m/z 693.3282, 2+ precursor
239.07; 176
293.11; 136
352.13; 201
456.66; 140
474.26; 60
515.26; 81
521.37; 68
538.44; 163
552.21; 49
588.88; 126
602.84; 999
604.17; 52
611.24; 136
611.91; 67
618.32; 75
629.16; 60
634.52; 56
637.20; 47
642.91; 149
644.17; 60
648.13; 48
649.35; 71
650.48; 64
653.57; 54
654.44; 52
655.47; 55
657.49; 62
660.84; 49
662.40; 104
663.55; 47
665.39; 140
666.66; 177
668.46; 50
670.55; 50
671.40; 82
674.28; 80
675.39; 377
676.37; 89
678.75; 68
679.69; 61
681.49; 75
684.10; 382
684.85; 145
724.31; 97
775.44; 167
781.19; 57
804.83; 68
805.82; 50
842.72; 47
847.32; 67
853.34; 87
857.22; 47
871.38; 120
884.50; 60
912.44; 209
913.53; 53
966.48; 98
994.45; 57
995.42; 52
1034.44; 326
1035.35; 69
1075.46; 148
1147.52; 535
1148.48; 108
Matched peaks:
474.26 y3 +YEY
611.24 y4 +H
724.31 y5 +L
871.38 y6 +F
1034.44 y7 +Y
1147.52 y8 +L
642.91 y9++ +H
239.07 b2 +TH
352.13 b3 +L
515.26 b4 +Y
662.40 b5 +F
775.44 b6 +L
912.44 b7 +H
1075.46 b8 +Y
538.44 b8++
602.84 b9++ +E
293.11 y2-H2O
853.34 y6-H2O
884.50 a7
684.10 precursor-H2O++
663.55 b5 13C
913.53 b7 13C
1035.35 y7 13C
1148.48 y8 13C
Proposed sequence: THLYFLHYEY
Certainty: confident, 99%
Lower-ranked matches: none in contention
Modified residues: none
Molecular formula: C69H88N14O17
Calculated mass: 1384.6452 Da
Mass error: -2.4 ppm
Matched intensity: 59%
Cleavages seen: 9 of 9
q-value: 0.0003
Measured neutral mass: 1384.642 Da
Specificity: one end was not made by the enzyme
Residues whose order the peaks leave open: none

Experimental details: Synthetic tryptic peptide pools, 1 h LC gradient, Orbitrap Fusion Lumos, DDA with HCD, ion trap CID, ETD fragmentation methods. Fragmentation was carried out by CID. The fragment scans are low resolution (about ±0.5 m/z). Source: synthetic peptides.